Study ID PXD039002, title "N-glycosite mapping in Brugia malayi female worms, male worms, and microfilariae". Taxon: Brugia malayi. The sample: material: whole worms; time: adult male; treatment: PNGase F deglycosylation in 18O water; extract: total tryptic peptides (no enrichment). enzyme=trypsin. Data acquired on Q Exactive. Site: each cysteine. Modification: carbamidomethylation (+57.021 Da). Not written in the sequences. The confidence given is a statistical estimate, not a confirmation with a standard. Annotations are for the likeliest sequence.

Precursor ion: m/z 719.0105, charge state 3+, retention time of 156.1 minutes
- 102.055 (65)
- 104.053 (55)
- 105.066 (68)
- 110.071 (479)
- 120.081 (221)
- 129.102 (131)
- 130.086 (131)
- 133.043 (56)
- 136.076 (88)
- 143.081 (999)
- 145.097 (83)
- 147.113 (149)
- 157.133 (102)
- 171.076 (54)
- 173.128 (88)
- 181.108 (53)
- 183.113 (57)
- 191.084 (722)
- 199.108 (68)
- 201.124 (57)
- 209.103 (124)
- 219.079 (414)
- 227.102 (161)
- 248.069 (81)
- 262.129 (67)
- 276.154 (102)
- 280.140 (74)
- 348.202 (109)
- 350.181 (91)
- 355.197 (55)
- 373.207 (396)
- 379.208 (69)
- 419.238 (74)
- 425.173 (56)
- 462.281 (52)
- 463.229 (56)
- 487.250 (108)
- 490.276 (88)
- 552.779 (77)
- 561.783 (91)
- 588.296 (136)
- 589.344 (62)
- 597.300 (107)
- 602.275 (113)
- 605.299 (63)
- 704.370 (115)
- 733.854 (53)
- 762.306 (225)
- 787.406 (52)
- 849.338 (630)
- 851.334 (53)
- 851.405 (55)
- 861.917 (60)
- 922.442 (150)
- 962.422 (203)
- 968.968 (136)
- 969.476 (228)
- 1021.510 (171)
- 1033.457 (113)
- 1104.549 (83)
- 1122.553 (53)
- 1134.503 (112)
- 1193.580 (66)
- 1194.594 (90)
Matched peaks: 143.081 (int(AA)), 191.084 (a2), 849.338 (y7), 110.071 (Imm-H), 219.079 (b2), 373.207 (y3), 969.476 (y18++ isotope), 762.306 (y6), 962.422 (y8), 1021.510 (b10), 227.102 (int(PE)), 922.442 (b9), 147.113 (y1), 588.296 (b12-H2O++), 968.968 (y18++), 129.102 (y1-H2O), 130.086 (y1-NH3), 209.103 (int(HA)), 602.275 (y5), 1033.457 (y9), 1134.503 (y10), 348.202 (int(PLH)), 487.250 (y4), 597.300 (b12++), 276.154 (y2), 561.783 (b11++), 173.128 (int(VT-CO)), 490.276 (int(PLHAA)), 1104.549 (b11-H2O), 248.069 (int(SC)), 552.779 (b11-H2O++), 280.140 (int(HAA)), 419.238 (int(PLHA)), 379.208 (int(HAAV)), 199.108 (int(PE-CO)), 102.055 (Imm-E), 589.344 (int(PLHAAV)), 861.917 (y16++), 201.124 (int(VT)), 183.113 (int(VT-H2O)), 425.173 (y7++), 463.229 (int(DPLH)), 133.043 (Imm-C(cam)), 851.405 (b8), 355.197 (y3-H2O), 104.053 (Imm-M), 1122.553 (b11), 181.108 (int(HA-CO))
Best hit: SMVDPLHAAVTAISCDNPEK
ID confidence: 99%
Calculated monoisotopic mass: 2154.0085 Da
Mass error: +0.5 ppm
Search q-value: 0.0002
Source protein: Triokinase/FMN cyclase (Bm6148, A0A0H5SDC7)
Protein positions: 506-525
Organism: Brugia malayi
Order not fixed by the main ion series: S1-M2, V3-D4, P5-A8